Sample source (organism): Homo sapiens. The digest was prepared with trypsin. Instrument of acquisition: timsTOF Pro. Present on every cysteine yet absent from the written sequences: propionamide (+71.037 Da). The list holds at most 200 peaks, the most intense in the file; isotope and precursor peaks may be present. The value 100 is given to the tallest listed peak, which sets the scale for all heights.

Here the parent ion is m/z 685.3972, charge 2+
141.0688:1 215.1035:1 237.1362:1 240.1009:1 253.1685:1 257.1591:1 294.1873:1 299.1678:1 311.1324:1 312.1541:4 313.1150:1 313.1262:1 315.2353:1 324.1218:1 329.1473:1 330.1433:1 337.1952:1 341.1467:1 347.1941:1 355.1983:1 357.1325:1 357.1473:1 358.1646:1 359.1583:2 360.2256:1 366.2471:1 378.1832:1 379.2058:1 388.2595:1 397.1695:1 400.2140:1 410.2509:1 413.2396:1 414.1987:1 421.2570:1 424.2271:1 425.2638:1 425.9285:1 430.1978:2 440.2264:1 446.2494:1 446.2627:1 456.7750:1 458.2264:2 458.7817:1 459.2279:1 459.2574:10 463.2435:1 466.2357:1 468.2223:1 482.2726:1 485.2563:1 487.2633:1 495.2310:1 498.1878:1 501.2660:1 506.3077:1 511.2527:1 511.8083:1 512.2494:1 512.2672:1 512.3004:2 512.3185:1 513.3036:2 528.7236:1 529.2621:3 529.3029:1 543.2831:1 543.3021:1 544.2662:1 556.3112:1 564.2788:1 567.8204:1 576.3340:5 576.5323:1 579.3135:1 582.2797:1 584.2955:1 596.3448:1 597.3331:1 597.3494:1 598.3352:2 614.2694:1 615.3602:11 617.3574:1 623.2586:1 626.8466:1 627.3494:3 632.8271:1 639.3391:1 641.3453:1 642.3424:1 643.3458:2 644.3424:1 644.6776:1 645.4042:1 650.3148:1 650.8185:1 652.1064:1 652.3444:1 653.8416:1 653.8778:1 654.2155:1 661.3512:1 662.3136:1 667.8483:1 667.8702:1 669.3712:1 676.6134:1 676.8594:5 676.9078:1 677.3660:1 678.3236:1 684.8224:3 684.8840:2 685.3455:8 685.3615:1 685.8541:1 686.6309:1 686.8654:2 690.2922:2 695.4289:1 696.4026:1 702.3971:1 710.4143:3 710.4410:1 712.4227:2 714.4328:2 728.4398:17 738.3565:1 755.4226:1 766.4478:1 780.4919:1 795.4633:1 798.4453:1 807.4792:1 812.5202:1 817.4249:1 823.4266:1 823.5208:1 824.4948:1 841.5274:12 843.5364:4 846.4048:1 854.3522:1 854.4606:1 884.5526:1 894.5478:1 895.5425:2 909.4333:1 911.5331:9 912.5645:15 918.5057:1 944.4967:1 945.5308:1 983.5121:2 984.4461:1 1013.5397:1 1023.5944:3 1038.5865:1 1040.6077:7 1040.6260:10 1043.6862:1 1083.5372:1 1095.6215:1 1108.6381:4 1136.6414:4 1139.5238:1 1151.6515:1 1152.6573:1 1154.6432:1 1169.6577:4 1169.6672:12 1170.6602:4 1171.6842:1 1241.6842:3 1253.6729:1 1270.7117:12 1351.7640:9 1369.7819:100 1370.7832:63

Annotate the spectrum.
312.1541 [b3-H2O], 329.1473 [internal-EQA], 341.1467 [internal-TEQ-H2O], 359.1583 [internal-TEQ], 430.1978 [internal-TEQA], 458.2264 [b4], 459.2279 [b4 isotope], 459.2574 [y4], 501.2660 [a5], 511.2527 [b5-H2O], 511.8083 [y9-H2O++], 512.3004 [y9-NH3++], 529.2621 [b5], 576.3340 [y10-H2O++], 597.3494 [y5-H2O], 598.3352 [y5-NH3], 615.3602 [y5], 627.3494 [y11-NH3++], 710.4410 [y6-H2O], 728.4398 [y6], 755.4226 [b7], 823.5208 [y7-H2O], 824.4948 [y7-NH3], 841.5274 [y7], 894.5478 [y8-H2O], 895.5425 [y8-NH3], 911.5331 [b8], 912.5645 [y8], 1023.5944 [y9-NH3], 1040.6260 [y9], 1136.6414 [b10], 1151.6515 [y10-H2O], 1169.6672 [y10], 1270.7117 [y11], 1369.7819 [parent], 1370.7832 [parent isotope]

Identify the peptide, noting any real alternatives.
1. VTEQALLRPQSK [0.99]